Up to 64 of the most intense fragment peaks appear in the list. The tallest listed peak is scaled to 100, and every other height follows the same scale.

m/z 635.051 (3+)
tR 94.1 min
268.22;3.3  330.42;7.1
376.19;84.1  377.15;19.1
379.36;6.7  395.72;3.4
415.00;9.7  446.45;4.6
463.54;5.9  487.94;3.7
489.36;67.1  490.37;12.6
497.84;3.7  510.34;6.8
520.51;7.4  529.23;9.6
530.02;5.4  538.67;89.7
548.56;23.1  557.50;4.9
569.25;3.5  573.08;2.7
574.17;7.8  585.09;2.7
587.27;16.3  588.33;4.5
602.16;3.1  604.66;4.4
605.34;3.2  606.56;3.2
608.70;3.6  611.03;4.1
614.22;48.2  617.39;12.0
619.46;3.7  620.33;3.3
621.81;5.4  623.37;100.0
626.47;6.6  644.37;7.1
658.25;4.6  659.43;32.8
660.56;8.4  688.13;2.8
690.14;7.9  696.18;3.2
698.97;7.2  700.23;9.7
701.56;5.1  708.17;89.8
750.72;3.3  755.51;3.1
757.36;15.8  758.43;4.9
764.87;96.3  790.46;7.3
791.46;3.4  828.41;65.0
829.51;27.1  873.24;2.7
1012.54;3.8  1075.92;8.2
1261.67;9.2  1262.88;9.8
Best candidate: [TMT6plex]-EITALAPSTMK[Acetyl]IK[TMT6plex]
Probability: 0.99
Modified residues: a TMT 6/10/11-plex tag on the N-terminus, acetylation on K11 and a TMT 6/10/11-plex tag on K13
Chemical formula: C80[13C]8H153N17[15N]2O24S
Monoisotopic mass: 1902.1266 Da
Bonds covered: 8 of 12
Neutral mass: 1902.131 Da
Residues whose order the peaks leave open: E1-A4, P7-S8
Peak annotations:
- 376.19: y1+
- 377.15: y1+ iso1
- 395.72: y4++
- 415.00: b6++
- 489.36: y2+
- 490.37: y2+ iso1
- 497.84: b8-H2O++
- 529.23: y7-H2O++
- 538.67: y7++
- 548.56: b9-H2O++
- 644.37: b4+
- 659.43: y3+
- 660.56: y3+ iso1
- 708.17: b11++
- 757.36: b5+
- 758.43: b5+ iso1
- 764.87: b12++
- 790.46: y4+
- 791.46: y4+ iso1
- 828.41: b6+
- 829.51: b6+ iso1
- 1012.54: b8+

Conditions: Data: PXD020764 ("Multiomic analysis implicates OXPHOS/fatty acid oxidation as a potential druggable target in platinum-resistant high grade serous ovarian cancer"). The biological material was derived from Homo sapiens. Conditions of this sample: material: cells; health: high grade serous ovarian cancer; extract: acetyl-lysine peptide enrichment (acetylome); multiplexed conditions: cell line pairs (platinum-sensitive and resistant), carboplatin 8 h, 24 h or vehicle, plus bridge channel. The protease used was trypsin. The instrument was Orbitrap Fusion, and the fragmentation method was CID. Fragment masses are of low resolution, good to about 0.5 m/z.